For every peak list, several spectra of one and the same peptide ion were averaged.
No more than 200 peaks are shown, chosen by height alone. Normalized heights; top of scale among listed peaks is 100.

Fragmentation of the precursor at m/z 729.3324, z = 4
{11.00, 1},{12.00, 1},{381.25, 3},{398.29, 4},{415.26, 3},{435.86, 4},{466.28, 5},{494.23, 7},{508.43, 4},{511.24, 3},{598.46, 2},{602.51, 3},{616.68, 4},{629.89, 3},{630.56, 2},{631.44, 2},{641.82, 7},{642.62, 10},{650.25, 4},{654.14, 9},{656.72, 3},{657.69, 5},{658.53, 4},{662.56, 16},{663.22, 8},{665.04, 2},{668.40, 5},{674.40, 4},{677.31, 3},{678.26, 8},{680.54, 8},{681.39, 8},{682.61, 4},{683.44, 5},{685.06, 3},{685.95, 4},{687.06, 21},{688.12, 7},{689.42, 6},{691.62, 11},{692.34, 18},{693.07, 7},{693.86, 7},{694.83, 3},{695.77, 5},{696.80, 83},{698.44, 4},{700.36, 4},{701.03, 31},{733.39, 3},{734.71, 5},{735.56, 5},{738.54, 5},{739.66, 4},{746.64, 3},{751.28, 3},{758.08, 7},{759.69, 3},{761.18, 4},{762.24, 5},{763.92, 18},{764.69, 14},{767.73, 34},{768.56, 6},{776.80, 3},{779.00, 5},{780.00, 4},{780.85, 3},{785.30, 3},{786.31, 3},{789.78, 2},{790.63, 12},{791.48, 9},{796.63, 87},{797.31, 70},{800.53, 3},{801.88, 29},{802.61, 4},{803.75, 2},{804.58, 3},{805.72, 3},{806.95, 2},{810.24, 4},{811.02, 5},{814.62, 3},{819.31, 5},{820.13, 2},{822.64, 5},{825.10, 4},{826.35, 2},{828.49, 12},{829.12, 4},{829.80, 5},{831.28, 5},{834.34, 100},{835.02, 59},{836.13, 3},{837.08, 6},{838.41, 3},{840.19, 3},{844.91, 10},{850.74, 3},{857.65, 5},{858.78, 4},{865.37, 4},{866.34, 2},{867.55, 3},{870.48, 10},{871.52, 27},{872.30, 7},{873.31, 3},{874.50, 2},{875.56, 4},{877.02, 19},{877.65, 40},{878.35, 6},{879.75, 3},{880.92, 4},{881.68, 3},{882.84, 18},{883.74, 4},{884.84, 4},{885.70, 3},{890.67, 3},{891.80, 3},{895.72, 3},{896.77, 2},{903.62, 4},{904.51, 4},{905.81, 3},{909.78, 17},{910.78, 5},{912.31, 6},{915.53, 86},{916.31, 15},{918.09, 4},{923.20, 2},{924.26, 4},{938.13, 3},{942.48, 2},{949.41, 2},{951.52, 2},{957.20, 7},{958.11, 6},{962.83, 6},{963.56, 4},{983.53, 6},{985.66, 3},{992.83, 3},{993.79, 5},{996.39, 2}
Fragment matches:
y5	733.39
y6 +H	870.48
y7 +I	983.53
y20^3	834.34
y22^3 +NE	915.53
b8-H3PO4	797.31
Leading candidate: GNNELS(+79.97)SLDHLDSKNNLIHMYYEK, 55%; else GNNELSSLDHLDS(+79.97)KNNLIHMYYEK, 25%; else GNNELSS(+79.97)LDHLDSKNNLIHMYYEK, 15%

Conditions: The analysed material came from Plasmodium falciparum. The spectra were recorded with CID fragmentation. Fragments were measured at unit resolution, so match them within 0.5 m/z.